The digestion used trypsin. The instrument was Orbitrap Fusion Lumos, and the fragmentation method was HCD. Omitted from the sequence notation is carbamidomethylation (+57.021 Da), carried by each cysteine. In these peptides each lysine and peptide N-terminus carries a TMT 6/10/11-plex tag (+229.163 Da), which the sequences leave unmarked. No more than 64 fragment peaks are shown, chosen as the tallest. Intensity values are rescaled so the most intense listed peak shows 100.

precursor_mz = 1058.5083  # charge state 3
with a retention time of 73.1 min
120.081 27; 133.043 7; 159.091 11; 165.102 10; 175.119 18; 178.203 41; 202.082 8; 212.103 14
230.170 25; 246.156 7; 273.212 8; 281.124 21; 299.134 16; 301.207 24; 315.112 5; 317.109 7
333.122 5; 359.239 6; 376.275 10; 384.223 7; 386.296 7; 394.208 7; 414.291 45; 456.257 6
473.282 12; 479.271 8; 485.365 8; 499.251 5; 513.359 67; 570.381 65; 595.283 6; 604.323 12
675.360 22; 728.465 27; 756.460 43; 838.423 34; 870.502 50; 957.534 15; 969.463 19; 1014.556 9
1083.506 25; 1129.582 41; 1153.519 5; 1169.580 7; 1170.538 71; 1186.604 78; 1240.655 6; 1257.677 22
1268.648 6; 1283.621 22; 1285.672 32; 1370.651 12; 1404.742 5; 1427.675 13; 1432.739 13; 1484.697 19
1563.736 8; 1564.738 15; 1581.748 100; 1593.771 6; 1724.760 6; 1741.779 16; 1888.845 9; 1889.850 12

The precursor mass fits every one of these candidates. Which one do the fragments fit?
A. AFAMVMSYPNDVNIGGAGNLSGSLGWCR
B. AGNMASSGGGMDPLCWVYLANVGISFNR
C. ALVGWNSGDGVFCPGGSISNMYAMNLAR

Answer: C
In terms of matched b and y ions, the counts are 2 for A, 2 for B and 29 for C.

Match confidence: 99%
Fragment annotation: 1581.75 y15 | 1186.60 b10 | 1170.54 y10 | 513.36 b3 | 570.38 b4 | 870.50 b6 | 414.29 b2 | 756.46 b5 | 1129.58 b9 | 838.42 y7 | 1285.67 b11 | 728.47 a5 | 120.08 F immonium | 1083.51 y9 | 230.17 tag ion | 301.21 b1 | 1283.62 y11 | 675.36 y6 | 1257.68 a11 | 969.46 y8 | 1484.70 y14 | 175.12 y1 | 299.13 internal-PGGS | 1741.78 y16 | 957.53 b7 | 212.10 internal-PGG | 1427.68 y13 | 1432.74 b12 | 1889.85 y17 13C | 473.28 y4 | 604.32 y5 | 1370.65 y12 | 159.09 W immonium | 1888.85 y17 | 1014.56 b8 | 485.37 a3 | 202.08 internal-NS | 1563.74 y15-H2O | 273.21 a1 | 133.04 C(cam) immonium | 1169.58 b10-NH3 | 246.16 y2 | 386.30 a2 | 317.11 internal-SGDG | 1268.65 b11-NH3 | 359.24 y3 | 456.26 y4-NH3 | 1724.76 y16-NH3 | 1404.74 a12 | 499.25 internal-PGGSIS | 1153.52 y10-NH3 | 333.12 internal-SNM | 315.11 internal-CPG